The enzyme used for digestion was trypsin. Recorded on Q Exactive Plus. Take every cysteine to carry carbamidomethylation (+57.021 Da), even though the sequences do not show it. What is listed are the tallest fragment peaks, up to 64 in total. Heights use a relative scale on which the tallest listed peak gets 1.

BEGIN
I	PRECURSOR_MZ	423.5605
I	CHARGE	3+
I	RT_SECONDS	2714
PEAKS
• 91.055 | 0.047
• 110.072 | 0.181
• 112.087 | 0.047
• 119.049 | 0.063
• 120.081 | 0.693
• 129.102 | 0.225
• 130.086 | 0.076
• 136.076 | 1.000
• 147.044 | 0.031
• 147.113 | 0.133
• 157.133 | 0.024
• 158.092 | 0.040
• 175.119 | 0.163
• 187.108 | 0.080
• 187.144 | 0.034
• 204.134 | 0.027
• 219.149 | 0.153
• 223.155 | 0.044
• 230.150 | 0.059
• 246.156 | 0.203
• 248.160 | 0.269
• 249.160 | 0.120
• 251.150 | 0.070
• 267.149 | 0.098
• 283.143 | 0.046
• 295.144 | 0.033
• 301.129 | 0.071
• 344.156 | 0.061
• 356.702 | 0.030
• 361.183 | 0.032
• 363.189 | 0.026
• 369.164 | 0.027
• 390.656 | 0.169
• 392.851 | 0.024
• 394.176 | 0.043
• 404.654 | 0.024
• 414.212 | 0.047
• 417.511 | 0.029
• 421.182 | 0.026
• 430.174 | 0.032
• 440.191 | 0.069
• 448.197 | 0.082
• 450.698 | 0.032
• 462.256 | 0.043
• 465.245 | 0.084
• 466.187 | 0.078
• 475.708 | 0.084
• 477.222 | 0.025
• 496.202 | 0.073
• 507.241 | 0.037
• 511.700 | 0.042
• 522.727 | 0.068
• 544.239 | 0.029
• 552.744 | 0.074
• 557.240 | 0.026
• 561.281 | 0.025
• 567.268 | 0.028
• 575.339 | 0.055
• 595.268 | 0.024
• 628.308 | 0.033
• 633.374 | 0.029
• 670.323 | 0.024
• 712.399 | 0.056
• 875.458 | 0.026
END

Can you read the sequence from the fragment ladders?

The precursor at m/z 423.5605 with charge 3+ has a neutral mass of 1267.660 Da.

y ions read from the C-terminal end; the starting point is water plus a proton (19.018):
y1 147.113: +128.095 = K
y2 248.160: +101.047 = T
y3 363.189: +115.029 = D
y4 462.256: +99.067 = V
y5 575.339: +113.083 = L/I
y6 712.399: +137.060 = H
y7 875.458: +163.059 = Y
How far from the last y ion to MH+? 393.21 = an unresolved gap

So far the sequence reads <393.21>YHLVDTK, with masses in place of the unread parts. Read L as L or I.

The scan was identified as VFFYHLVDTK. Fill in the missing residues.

393.21 = VFF (calculated 393.205)
Total: 1267.660 Da calculated, 1267.660 Da from the precursor.

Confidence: 99%
Peaks accounted for:
136.076	imm Y
120.081	imm F
248.160	y2
129.102	y1-H2O
110.072	imm H
219.149	a2
147.113	y1
267.149	FF-CO internal
465.245	HLVD internal
448.197	FYH internal
130.086	y1-NH3
301.129	YH internal
251.150	HL internal
230.150	y2-H2O
712.399	y6
575.339	y5
414.212	YHL internal
223.155	HL-CO internal
462.256	y4
295.144	FF internal
356.702	y6 2+
363.189	y3
875.458	y7
561.281	FYHL internal
595.268	FFYH internal